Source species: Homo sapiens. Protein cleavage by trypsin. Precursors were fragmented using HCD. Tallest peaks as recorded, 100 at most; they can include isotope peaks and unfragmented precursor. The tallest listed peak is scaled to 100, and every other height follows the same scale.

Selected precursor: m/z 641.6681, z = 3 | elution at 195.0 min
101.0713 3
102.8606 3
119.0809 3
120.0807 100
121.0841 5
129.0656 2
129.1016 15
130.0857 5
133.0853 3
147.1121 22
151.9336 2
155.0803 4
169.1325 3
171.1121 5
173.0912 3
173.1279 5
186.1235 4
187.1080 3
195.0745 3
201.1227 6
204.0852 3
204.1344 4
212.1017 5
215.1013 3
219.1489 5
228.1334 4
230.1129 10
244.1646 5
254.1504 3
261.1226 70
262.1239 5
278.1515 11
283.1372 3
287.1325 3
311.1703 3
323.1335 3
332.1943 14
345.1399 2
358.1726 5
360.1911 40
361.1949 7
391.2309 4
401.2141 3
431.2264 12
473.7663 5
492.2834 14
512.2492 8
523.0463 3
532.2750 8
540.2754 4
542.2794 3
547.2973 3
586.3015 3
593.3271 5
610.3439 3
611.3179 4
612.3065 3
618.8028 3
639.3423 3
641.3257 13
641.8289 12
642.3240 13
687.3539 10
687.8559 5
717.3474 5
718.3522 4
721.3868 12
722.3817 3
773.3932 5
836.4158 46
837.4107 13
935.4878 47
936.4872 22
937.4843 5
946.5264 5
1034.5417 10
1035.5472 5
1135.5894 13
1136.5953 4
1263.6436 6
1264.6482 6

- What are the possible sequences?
  [Acetyl]-AFVATQGATVVDQTTLMK
Confidence in the match: confident, 99%

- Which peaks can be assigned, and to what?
  101.0713 = Imm-Q; 120.0807 = Imm-F; 121.0841 = Imm-F isotope; 129.0656 = int. GA; 129.1016 = y1-H2O; 130.0857 = y1-NH3; 147.1121 = y1; 155.0803 = int. AT-H2O; 171.1121 = int. VA; 173.0912 = int. AT; 173.1279 = int. TV-CO; 187.1080 = int. VD-CO; 201.1227 = int. TV; 212.1017 = int. TQ-H2O; 215.1013 = int. VD; 230.1129 = int. TQ; 261.1226 = b2; 262.1239 = b2 isotope; 278.1515 = y2; 287.1325 = int. TQG; 332.1943 = a3; 345.1399 = int. DQT; 358.1726 = int. ATQG; 360.1911 = b3; 361.1949 = b3 isotope; 391.2309 = y3; 431.2264 = b4; 492.2834 = y4; 532.2750 = b5; 593.3271 = y5; 687.3539 = y13-H2O 2+; 687.8559 = y13-H2O 2+ isotope; 717.3474 = b7; 718.3522 = b7 isotope; 721.3868 = y6; 773.3932 = y15-H2O 2+; 836.4158 = y7; 935.4878 = y8; 936.4872 = y8 isotope; 937.4843 = y8 2nd isotope; 1034.5417 = y9; 1035.5472 = y9 isotope; 1135.5894 = y10; 1136.5953 = y10 isotope; 1263.6436 = y12; 1264.6482 = y12 isotope

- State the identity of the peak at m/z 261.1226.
  At m/z 261.1226 the ion is b2, which denotes the first 2 residues (AF), charge 1+.